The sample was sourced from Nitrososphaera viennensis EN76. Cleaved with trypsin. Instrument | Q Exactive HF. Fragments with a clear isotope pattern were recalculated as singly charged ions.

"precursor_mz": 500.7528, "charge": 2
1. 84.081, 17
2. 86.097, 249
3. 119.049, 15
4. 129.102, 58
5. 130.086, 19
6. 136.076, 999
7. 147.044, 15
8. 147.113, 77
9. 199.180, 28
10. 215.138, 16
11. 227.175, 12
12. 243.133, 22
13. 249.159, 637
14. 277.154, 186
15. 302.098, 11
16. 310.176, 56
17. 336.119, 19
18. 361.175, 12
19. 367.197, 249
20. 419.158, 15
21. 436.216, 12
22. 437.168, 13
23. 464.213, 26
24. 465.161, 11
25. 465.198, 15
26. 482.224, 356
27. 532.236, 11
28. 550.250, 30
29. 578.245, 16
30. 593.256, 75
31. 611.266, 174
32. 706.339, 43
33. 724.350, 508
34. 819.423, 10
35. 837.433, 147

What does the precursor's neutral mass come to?
That works out to 999.491 Da: (m/z − 1.00728) × 2.

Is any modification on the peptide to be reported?
Yes, deamidation on N5.

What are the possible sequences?
YLLEN[Deamidated]GYK (near certain)

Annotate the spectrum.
{"136.08": "imm. Y", "249.16": "a2", "724.35": "y6", "482.22": "y4", "86.10": "imm. L/I", "367.20": "y3", "277.15": "b2", "611.27": "y5", "837.43": "y7", "147.11": "y1", "593.26": "y5-H2O", "129.10": "y1-H2O", "310.18": "y2", "706.34": "y6-H2O", "199.18": "internal LL-CO", "464.21": "y4-H2O", "243.13": "internal LE", "336.12": "internal N[Deamidated]GY", "130.09": "y1-NH3", "84.08": "imm. K-NH3", "215.14": "internal LE-CO", "465.20": "y4-NH3", "227.18": "internal LL", "302.10": "internal EN[Deamidated]G", "465.16": "internal EN[Deamidated]GY", "819.42": "y7-H2O"}

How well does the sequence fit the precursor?
Taking 500.7529 as the calculated m/z, the error equals -0.3 ppm.

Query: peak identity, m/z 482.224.
The ion y4 gives the peak at m/z 482.224; it corresponds to the last 4 residues (NGYK), charge 1+.